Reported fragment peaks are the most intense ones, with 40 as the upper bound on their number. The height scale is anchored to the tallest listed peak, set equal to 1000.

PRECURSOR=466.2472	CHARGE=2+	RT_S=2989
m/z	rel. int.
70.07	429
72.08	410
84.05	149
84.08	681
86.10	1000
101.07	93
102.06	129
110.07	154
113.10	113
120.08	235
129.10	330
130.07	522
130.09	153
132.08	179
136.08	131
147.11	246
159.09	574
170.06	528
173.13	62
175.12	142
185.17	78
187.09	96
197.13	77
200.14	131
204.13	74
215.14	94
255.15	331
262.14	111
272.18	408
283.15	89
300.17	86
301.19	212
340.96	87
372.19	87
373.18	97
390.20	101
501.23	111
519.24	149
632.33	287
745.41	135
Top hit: WLIEQDK
Match probability: 0.99
Cleavages seen: 6 of 6; Source protein: Pumilio homolog 3 (PUM3, Q15397); Taxon: Homo sapiens; Observed mass: 930.480 Da; Order taken from the database: none
Fragment ions:
86.10,imm. L/I
84.08,imm. K-NH3
159.09,imm. W
272.18,a2+
129.10,y1-H2O+
632.33,y5+
147.11,y1+
130.09,y1-NH3+
84.05,imm. E-H2O
519.24,y4+
745.41,y6+
102.06,imm. E
262.14,y2+
501.23,y4-H2O+
390.20,y3+
373.18,y3-NH3+
101.07,imm. Q
372.19,y3-H2O+
300.17,b2+

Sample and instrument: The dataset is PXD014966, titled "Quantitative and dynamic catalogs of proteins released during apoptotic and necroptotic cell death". Origin (species): Homo sapiens. Conditions of this sample: time: 3 h; method: label-free. Proteins were digested with trypsin. Ions fragmented via HCD.